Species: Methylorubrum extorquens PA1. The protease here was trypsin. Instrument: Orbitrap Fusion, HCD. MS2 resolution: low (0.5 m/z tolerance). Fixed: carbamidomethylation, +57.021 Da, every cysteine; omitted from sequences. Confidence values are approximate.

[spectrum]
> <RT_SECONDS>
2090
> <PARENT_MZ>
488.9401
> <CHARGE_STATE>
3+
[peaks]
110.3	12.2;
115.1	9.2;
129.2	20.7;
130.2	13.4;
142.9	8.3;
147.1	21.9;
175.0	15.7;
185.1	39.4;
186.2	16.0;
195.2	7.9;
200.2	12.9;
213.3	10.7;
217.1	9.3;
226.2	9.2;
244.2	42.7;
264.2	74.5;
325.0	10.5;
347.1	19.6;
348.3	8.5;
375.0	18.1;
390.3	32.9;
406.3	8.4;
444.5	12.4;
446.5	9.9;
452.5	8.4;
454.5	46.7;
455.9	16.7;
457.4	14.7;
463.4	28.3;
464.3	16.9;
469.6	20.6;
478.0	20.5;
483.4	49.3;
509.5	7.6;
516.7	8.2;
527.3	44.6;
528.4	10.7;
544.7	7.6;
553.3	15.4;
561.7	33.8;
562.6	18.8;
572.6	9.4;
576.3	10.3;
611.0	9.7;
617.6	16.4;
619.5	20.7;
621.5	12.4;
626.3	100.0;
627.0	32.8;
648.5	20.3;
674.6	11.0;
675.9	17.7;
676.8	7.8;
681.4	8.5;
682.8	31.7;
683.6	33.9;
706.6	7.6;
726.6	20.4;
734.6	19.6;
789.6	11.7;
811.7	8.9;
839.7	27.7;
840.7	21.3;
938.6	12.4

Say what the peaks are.
390.3 y3, 527.3 y4, 264.2 y4(2+), 626.3 y5, 561.7 y10(2+), 619.5 y11(2+), 675.9 y12(2+), 726.6 b7, 839.7 b8, 938.6 b9, 509.5 y4-H2O, 200.2 a2, 483.4 p-H2O(3+), 110.3 Imm-H, 528.4 y4 13C

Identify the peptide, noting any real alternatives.
* NLDRLGGLVHSQR, probability 99%

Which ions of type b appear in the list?
b7, b8 and b9.

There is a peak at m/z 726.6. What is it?
The signal at m/z 726.6 corresponds to b7, namely the first 7 residues (NLDRLGG), charge 1+.